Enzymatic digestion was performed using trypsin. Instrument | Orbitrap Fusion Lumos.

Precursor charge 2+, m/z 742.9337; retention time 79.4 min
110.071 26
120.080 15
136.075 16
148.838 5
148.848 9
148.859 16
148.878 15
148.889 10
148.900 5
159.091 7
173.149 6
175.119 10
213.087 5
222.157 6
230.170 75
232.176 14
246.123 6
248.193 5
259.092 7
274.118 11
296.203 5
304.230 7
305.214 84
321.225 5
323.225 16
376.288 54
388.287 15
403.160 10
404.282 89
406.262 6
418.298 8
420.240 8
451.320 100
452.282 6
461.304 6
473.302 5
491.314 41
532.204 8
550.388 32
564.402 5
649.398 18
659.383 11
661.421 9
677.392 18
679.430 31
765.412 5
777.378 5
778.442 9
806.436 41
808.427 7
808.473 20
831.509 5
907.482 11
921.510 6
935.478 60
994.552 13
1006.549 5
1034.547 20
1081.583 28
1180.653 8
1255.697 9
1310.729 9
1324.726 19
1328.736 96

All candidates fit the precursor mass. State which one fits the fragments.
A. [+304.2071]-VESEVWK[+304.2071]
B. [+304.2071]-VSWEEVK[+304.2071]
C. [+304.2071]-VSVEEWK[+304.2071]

The answer is B, [+304.2071]-VSWEEVK[+304.2071]. Match counts for b and y ions: 4 for A, 12 for B and 6 for C.

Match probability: 99%
Ion assignments:
159.091	immonium W
246.123	internal SW-CO
259.092	internal EE
274.118	internal SW
305.214	intact tag
376.288	a1
403.160	internal SWE
404.282	b1
451.320	y1
473.302	b2-H2O
491.314	b2
532.204	internal SWEE
550.388	y2
649.398	a3
659.383	b3-H2O
661.421	y3-H2O
677.392	b3
679.430	y3
778.442	a4
806.436	b4
808.473	y4
907.482	a5
935.478	b5
994.552	y5
1006.549	a6
1034.547	b6
1081.583	y6